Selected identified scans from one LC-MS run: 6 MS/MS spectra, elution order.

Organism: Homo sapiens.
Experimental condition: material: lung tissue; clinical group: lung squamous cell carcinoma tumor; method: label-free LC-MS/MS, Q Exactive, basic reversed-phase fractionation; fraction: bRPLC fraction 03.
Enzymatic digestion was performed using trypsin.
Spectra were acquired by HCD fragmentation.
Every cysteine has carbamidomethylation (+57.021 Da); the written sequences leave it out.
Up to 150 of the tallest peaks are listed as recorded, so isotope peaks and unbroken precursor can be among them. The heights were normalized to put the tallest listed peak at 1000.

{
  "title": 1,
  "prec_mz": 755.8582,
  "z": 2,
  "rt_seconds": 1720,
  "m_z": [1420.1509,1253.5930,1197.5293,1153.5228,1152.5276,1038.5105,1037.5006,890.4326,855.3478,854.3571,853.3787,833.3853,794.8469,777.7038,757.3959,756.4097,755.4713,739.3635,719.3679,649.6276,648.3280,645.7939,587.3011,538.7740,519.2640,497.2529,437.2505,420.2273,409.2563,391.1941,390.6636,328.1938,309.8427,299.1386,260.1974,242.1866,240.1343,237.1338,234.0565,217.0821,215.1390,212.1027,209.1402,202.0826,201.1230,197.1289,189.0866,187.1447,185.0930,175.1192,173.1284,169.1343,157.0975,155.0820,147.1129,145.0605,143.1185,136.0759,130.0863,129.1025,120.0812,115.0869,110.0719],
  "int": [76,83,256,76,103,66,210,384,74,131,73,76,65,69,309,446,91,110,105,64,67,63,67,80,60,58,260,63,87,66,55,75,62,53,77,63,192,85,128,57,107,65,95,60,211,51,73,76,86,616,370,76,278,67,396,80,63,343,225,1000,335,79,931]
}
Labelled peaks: y1 +R (175.1192); y3 +TD (391.1941); y5 +EK (648.3280); y6 +A (719.3679); y8 +GN (890.4326); y9 +F (1037.5006); y10 +D (1152.5276); b1 +[Carbamyl]-L (157.0975); b2-H2O (240.1343); a1 (129.1025); imm F (120.0812); y9 M+1 (1038.5105); y10 M+1 (1153.5228)
Proposed peptide: [Carbamyl]-LTTDFGNAEKTDR
Confidence in the match: very high
Theoretical neutral mass: 1509.7060 Da; Intensity explained: 34%; Protein's organism: Homo sapiens

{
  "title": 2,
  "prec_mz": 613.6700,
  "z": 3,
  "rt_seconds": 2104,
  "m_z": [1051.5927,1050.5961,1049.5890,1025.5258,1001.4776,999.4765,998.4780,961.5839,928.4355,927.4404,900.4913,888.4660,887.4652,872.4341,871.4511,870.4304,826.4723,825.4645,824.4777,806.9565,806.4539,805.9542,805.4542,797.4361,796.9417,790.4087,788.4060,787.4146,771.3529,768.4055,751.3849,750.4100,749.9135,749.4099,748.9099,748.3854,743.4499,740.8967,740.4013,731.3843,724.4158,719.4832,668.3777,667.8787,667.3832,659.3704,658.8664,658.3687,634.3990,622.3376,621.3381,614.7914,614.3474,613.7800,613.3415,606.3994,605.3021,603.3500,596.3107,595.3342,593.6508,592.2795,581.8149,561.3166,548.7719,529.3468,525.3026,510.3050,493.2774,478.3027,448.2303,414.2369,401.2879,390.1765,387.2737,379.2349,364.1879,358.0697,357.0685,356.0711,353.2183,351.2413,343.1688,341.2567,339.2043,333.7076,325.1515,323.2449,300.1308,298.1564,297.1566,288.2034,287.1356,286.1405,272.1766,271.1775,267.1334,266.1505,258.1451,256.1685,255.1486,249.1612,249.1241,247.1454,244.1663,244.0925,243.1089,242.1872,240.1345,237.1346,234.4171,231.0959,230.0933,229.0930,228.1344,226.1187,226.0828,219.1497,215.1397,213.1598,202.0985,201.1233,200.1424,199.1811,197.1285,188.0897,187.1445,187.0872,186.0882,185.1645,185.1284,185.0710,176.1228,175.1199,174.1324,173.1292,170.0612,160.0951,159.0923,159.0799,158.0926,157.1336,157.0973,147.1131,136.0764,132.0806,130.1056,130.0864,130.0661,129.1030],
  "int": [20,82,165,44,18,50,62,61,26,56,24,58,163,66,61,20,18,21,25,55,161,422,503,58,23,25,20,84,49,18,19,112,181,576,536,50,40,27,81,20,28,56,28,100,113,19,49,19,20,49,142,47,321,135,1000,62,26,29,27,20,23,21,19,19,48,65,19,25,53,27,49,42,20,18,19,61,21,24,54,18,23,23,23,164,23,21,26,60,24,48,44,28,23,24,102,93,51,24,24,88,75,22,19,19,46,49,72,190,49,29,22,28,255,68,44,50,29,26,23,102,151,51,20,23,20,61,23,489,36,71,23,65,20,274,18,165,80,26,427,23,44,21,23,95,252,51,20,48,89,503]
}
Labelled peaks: y1 +R (175.1199); y2 +L (288.2034); y3 +L (401.2879); y4 +Q (529.3468); y5²⁺ +H (333.7076); y7 +AS (824.4777); y9 +PQ (1049.5890); y9²⁺ (525.3026); y10²⁺ +R (603.3500); y11²⁺ +Q (667.3832); y12²⁺ +Y (748.9099); y13²⁺ +L (805.4542); b1 +[Carbamyl]-W (230.0933); b5 (790.4087); b6 +P (887.4652); y1-NH3 (158.0926); y2-NH3 (271.1775); y11-H2O²⁺ (658.3687); y11-NH3²⁺ (658.8664); y12-NH3²⁺ (740.4013); y13-NH3²⁺ (796.9417); b6-NH3 (870.4304); b7-NH3 (998.4780); a1 (202.0985); int QAS (287.1356); int PQA (297.1566); int YQR (448.2303); int LYQR (561.3166); imm Y (136.0764); imm W (159.0923); imm W M+1 (160.0951); y1 M+1 (176.1228); b1 M+1 (231.0959); y11-NH3²⁺ M+1 (659.3704); y11²⁺ M+1 (667.8787); y11²⁺ M+2 (668.3777); y12-NH3²⁺ M+1 (740.8967); y12²⁺ M+1 (749.4099); y12²⁺ M+2 (749.9135); y12²⁺ M+3 (750.4100); y13²⁺ M+1 (805.9542); y13²⁺ M+2 (806.4539); y13²⁺ M+3 (806.9565); b6 M+1 (888.4660); b7-NH3 M+1 (999.4765); y9 M+1 (1050.5961); y9 M+2 (1051.5927)
Proposed peptide: [Carbamyl]-WLYQRPQASHQLLR
Confidence in the match: high
Theoretical neutral mass: 1837.9700 Da; Intensity explained: 45%; Protein's organism: Homo sapiens

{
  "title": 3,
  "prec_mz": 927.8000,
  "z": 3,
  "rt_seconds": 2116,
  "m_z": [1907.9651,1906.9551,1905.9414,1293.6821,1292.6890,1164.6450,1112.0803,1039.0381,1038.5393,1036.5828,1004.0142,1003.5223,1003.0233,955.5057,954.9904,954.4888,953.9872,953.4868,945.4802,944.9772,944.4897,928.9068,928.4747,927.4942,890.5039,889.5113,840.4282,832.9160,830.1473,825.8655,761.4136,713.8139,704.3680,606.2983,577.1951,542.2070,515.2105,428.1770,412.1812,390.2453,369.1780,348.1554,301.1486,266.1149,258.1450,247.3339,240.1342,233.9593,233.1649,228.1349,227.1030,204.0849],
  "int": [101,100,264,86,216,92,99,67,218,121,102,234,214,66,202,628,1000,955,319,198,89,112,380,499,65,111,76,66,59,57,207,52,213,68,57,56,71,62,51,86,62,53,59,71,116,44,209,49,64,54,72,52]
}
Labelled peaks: y3 +SKR (390.2453); y6 +EEI (761.4136); y7 +K (889.5113); y8 +F (1036.5828); y9 +Q (1164.6450); y10 +Q (1292.6890); y14²⁺ (840.4282); y16 +PE (1905.9414); y16²⁺ (953.4868); y17²⁺ +V (1003.0233); y18²⁺ +A (1038.5393); y19²⁺ +F (1112.0803); b2 +[Carbamyl]-EK (301.1486); y16-H2O²⁺ (944.4897); y16-NH3²⁺ (944.9772); b3-H2O (412.1812); b4-NH3 (542.2070); int PE (227.1030); int VQ (228.1349); int KE-H2O (240.1342); int KE (258.1450); int EFA (348.1554); int PENS (428.1770); int PENSS (515.2105); y16-NH3²⁺ M+1 (945.4802); y16²⁺ M+1 (953.9872); y16²⁺ M+2 (954.4888); y16²⁺ M+3 (954.9904); y17²⁺ M+1 (1003.5223); y18²⁺ M+1 (1039.0381); y10 M+1 (1293.6821); y16 M+1 (1906.9551); y16 M+2 (1907.9651)
Proposed peptide: [Carbamyl]-EKEEFAVPENSSVQQFKEEISKR
Confidence in the match: high
Theoretical neutral mass: 2780.3617 Da; Intensity explained: 75%; Protein's organism: Homo sapiens

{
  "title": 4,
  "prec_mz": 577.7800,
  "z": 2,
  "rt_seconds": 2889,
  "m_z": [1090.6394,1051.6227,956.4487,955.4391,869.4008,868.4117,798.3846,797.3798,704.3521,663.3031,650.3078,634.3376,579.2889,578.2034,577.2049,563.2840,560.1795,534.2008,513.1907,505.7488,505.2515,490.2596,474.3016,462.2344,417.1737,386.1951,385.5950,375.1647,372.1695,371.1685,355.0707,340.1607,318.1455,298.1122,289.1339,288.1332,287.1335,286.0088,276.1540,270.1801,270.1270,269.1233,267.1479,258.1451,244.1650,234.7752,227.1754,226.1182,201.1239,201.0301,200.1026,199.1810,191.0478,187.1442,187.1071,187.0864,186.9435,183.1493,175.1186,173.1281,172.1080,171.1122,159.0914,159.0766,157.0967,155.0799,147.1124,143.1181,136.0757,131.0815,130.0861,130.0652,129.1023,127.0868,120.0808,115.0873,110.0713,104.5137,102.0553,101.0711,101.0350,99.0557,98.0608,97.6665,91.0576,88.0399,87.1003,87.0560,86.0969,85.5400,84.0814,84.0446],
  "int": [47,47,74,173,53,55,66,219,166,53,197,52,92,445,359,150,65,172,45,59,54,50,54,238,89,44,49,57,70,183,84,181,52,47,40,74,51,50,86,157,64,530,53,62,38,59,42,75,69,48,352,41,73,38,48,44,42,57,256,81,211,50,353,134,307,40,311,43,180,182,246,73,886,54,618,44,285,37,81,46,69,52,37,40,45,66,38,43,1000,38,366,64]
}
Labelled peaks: y1 +K (147.1124); y2 +E (276.1540); y3 +W (462.2344); y4 +T (563.2840); y5 +S (650.3078); y6 +F (797.3798); y7 +A (868.4117); y8 +S (955.4391); b1 +[Carbamyl]-G (101.0350); b2 +V (200.1026); b3 +S (287.1335); y1-H2O (129.1023); y1-NH3 (130.0861); y2-H2O (258.1451); b3-H2O (269.1233); b4-H2O (340.1607); a2 (172.1080); int STW (375.1647); int TWE (417.1737); imm E-H2O (84.0446); imm K-NH3 (84.0814); imm E (102.0553); imm F (120.0808); imm W (159.0914); b3-H2O M+1 (270.1270); y6 M+1 (798.3846); y8 M+1 (956.4487)
Proposed peptide: [Carbamyl]-GVSAFSTWEK
Confidence in the match: very high
Theoretical neutral mass: 1153.5404 Da; Intensity explained: 47%

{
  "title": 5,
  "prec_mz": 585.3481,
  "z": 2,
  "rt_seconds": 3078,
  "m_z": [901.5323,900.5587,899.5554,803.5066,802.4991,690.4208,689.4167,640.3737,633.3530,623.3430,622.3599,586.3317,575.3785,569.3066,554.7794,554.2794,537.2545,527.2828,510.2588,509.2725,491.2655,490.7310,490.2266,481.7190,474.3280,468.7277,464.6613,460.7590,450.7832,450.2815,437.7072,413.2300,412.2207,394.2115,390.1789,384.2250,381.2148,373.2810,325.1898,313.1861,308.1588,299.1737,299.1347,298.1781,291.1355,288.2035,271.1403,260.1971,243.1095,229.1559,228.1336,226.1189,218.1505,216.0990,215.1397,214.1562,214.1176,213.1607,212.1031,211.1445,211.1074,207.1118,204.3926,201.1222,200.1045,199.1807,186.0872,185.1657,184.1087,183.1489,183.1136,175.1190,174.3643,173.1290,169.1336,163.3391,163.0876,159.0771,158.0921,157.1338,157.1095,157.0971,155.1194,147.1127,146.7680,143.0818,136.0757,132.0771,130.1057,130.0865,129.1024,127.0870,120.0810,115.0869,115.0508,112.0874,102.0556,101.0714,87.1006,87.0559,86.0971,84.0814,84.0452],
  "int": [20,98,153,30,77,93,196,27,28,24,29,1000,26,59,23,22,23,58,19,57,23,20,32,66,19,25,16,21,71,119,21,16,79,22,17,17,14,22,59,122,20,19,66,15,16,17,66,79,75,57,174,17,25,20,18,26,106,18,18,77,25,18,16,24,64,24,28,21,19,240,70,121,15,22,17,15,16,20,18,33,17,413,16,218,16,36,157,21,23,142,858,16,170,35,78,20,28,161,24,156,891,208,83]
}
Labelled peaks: y1 +K (147.1127); y2 +L (260.1971); y3 +L (373.2810); y4 +T (474.3280); y5 +T (575.3785); y6 +N (689.4167); y7 +I (802.4991); y8 +P (899.5554); y8²⁺ (450.2815); b1 +[Carbamyl]-L (157.0971); b2 +N (271.1403); y1-NH3 (130.0865); a1 (129.1024); int PI-CO (183.1489); int NP-CO (184.1087); int PI (211.1445); int NP (212.1031); int TL (215.1397); int NT (216.0990); int IN (228.1336); int NPI (325.1898); int PINTT (527.2828); imm K-NH3 (84.0814); imm L/I (86.0971); imm N (87.0559); imm L/I M+1 (87.1006); a1 M+1 (130.1057); y8²⁺ M+1 (450.7832); y6 M+1 (690.4208); y7 M+1 (803.5066); y8 M+1 (900.5587)
Proposed peptide: [Carbamyl]-LNPINTTLLK
Confidence in the match: very high
Theoretical neutral mass: 1168.6816 Da; Intensity explained: 55%; Protein's organism: Homo sapiens

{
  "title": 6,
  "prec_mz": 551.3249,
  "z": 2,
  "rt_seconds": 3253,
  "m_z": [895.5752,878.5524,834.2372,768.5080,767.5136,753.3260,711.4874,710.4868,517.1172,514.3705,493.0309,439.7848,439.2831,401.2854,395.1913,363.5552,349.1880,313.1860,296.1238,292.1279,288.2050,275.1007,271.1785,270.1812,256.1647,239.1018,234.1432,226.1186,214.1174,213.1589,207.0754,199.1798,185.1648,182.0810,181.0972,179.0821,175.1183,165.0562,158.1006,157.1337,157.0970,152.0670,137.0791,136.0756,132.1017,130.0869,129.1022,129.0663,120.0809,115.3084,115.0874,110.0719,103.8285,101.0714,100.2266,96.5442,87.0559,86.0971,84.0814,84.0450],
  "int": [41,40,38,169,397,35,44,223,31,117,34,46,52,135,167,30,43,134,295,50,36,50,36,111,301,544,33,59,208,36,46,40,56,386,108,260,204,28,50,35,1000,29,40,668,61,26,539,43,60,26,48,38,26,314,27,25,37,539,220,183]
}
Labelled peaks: y1 +R (175.1183); y2 +I (288.2050); y3 +L (401.2854); y4 +L (514.3705); y6 +PV (710.4868); y7 +G (767.5136); y8 +Q (895.5752); b1 +[Carbamyl]-Y (207.0754); y2-NH3 (271.1785); y8-NH3 (878.5524); a1 (179.0821); imm Q-NH3 (84.0450); imm L/I (86.0971); imm Q (101.0714); imm Y (136.0756); imm Y M+1 (137.0791); y6 M+1 (711.4874)
Proposed peptide: [Carbamyl]-YQGPVLLIR
Confidence in the match: very high
Theoretical neutral mass: 1100.6342 Da; Intensity explained: 38%; Protein's organism: Homo sapiens